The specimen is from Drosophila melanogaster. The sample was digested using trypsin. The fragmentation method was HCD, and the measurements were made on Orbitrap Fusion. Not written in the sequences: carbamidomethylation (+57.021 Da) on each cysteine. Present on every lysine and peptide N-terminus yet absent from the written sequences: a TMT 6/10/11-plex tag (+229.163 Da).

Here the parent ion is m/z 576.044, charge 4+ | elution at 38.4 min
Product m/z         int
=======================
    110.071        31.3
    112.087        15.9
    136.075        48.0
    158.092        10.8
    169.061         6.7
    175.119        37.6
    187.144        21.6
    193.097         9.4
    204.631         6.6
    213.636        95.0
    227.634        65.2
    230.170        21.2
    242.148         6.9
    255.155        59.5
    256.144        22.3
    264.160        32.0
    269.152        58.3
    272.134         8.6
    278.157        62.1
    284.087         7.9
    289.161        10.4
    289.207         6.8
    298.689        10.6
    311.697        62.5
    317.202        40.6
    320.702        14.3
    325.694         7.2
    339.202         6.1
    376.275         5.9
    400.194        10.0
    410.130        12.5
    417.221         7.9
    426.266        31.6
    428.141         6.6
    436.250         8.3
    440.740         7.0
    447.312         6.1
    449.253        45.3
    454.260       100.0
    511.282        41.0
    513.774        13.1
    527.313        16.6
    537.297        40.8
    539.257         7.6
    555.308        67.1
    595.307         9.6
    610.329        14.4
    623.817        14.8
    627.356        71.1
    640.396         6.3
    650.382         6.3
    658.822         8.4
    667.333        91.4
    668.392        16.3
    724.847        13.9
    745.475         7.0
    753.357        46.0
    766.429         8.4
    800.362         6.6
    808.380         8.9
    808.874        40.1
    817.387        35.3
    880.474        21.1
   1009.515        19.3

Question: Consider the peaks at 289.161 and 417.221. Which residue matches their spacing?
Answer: Observed difference: 128.060. Matching residue: glutamine (Q). Residue mass: 128.059.

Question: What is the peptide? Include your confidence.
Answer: SHTIQGDSGYENRPLQNR
Probability: 99%
Not ruled out: none close

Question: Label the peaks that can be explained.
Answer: 175.119 y1, 289.161 y2, 417.221 y3, 627.356 y5, 449.253 y7++, 513.774 y8++, 595.307 y9++, 623.817 y10++, 667.333 y11++, 724.847 y12++, 753.357 y13++, 817.387 y14++, 317.202 b1, 454.260 b2, 227.634 b2++, 555.308 b3, 278.157 b3++, 668.392 b4, 158.092 y1-NH3, 272.134 y2-NH3, 400.194 y3-NH3, 610.329 y5-NH3, 766.429 y6-NH3, 880.474 y7-NH3, 440.740 y7-NH3++, 1009.515 y8-NH3, 658.822 y11-NH3++, 808.380 y14-H2O++, 808.874 y14-NH3++, 436.250 b2-H2O, 537.297 b3-H2O, 269.152 b3-H2O++, 650.382 b4-H2O, 325.694 b4-H2O++, 289.207 a1, 426.266 a2, 527.313 a3, 640.396 a4, 242.148 int IQ, 339.202 int PLQ, 110.071 immonium H, 112.087 immonium R-NH3, 136.075 immonium Y, 230.170 whole tag

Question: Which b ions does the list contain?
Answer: b1, b2, b3 and b4.